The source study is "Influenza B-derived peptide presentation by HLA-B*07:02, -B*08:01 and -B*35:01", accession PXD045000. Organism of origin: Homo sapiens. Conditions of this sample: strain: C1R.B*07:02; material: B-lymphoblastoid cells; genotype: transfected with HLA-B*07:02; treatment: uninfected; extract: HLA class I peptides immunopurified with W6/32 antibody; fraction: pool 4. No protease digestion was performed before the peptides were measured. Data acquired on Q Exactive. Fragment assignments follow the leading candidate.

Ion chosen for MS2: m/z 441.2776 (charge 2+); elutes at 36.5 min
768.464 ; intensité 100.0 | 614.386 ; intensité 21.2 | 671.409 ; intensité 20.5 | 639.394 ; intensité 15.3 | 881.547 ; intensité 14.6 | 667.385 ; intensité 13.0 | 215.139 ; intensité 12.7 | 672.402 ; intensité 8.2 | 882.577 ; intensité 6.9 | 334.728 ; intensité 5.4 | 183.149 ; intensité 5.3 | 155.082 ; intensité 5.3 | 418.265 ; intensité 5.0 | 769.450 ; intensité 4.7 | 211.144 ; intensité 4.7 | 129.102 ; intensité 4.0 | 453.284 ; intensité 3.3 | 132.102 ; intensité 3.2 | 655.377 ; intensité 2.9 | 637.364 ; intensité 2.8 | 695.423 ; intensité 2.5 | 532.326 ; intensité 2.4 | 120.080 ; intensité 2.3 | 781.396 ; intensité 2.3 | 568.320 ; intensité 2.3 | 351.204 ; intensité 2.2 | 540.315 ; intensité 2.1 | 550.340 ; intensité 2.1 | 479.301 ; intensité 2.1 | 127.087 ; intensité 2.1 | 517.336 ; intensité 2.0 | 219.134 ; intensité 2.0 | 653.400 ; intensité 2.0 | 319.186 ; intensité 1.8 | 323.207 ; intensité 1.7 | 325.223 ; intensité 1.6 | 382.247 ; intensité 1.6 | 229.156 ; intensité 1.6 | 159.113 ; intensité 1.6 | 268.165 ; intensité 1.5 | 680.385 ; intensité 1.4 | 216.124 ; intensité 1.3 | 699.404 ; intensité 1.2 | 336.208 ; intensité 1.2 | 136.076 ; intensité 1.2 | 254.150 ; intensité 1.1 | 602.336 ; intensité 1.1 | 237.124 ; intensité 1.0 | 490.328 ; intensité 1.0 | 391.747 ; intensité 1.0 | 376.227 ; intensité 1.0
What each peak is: 132.102 [y1]; 219.134 [y2]; 418.265 [y4]; 517.336 [y5]; 614.386 [y6]; 671.409 [y7]; 336.208 [y7²⁺]; 768.464 [y8]; 211.144 [b2]; 268.165 [b3]; 653.400 [y7-H2O]; 323.207 [b7-H2O²⁺]; 183.149 [a2]; 881.547 [precursor]; 127.087 [internal PG-CO]; 155.082 [internal PG]; 254.150 [internal GPV]; 325.223 [internal PVK]; 351.204 [internal PGPV]; 382.247 [internal GPVK]
Assignment: LPGPVKASI
P(correct): 0.99
Other contenders: n/a
Monoisotopic mass: 880.5382 Da | Error: +2.8 ppm | Matched intensity: 64% | Backbone bonds with an ion: 7 of 8 | From protein: Sphingomyelin phosphodiesterase 4 (SMPD4, Q9NXE4) | Residues: 153-161 | Organism: Homo sapiens | Neutral mass: 880.541 Da | Order taken from the database: K6-A7